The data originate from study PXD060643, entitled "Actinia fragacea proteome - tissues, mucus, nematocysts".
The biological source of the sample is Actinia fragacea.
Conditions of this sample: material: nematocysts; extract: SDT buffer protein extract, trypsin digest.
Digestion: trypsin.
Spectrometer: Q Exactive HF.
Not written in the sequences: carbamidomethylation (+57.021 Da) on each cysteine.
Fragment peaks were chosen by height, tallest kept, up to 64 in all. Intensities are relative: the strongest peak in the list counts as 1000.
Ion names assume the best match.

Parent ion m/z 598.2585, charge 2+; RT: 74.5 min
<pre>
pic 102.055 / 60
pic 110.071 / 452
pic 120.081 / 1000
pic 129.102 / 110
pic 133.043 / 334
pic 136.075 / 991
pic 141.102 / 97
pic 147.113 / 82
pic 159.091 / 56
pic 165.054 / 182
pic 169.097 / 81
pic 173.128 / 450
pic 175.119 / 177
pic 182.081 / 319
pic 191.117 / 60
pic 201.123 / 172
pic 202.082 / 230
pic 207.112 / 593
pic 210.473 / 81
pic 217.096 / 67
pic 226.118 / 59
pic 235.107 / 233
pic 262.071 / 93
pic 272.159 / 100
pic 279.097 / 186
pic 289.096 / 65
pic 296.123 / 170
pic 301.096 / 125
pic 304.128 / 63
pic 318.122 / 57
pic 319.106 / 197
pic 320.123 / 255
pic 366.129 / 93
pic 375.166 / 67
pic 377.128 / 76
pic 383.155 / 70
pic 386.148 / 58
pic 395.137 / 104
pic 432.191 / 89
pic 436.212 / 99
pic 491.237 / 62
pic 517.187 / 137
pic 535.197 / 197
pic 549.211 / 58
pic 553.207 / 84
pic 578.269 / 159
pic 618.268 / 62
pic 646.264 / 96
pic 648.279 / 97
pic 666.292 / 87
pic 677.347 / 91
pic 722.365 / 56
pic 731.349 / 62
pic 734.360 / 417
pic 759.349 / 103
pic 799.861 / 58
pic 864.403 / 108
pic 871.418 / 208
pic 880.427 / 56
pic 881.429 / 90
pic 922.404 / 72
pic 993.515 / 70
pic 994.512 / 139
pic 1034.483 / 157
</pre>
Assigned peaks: 182.081 y1 | 296.123 y2 | 383.155 y3 | 235.107 b2 | 395.137 b3 | 553.207 b5 | 666.292 b6 | 279.097 y2-NH3 | 366.129 y3-NH3 | 217.096 b2-H2O | 377.128 b3-H2O | 535.197 b5-H2O | 648.279 b6-H2O | 207.112 a2 | 202.082 SN internal | 272.159 SAL internal | 301.096 CSA-H2O internal | 319.106 CSA internal | 432.191 CSAL internal | 120.081 F immonium | 133.043 C(cam) immonium | 136.075 Y immonium
Best match: SFCSALFSNY (confidence 99%)
Mods: only the fixed ones | Matched intensity: 51% | Order not shown by the fragments: S1-F2, S4-A5